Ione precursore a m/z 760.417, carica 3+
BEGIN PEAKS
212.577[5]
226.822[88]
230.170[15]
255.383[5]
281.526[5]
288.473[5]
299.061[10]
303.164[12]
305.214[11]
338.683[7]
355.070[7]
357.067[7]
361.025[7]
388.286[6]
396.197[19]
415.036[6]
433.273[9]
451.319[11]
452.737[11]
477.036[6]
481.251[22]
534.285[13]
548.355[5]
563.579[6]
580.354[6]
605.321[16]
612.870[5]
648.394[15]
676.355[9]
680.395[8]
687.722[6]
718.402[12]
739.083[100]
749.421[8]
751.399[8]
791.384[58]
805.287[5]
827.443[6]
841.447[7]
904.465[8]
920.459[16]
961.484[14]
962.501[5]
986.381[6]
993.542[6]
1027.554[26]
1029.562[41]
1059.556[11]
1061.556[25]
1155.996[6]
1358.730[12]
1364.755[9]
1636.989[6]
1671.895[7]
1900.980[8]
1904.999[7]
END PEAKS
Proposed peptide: [+304.2071]-QGLDSDAEK[+304.2071]EM[+15.9949]K[+304.2071], probable
Modified residues: a TMTpro tag on the N-terminus, a TMTpro tag on K9, oxidation on M11 and a TMTpro tag on K12
Monoisotopic mass: 2278.2296 Da
Share of listed intensity explained: 26%
Neutral mass: 2278.229 Da
Identified fragments: intact tag at 305.214 | b1 at 433.273 | y1 at 451.319 | y4-CH4SO++ at 548.355 | y4++ at 580.354 | y6-CH4SO++ at 648.394 | y6++ at 680.395 | b4 at 718.402 | precursor-CH4SO+++ at 739.083 | b10++ at 841.447 | b6 at 920.459

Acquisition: For digestion, trypsin was used. Instrument for these spectra: Orbitrap Fusion Lumos.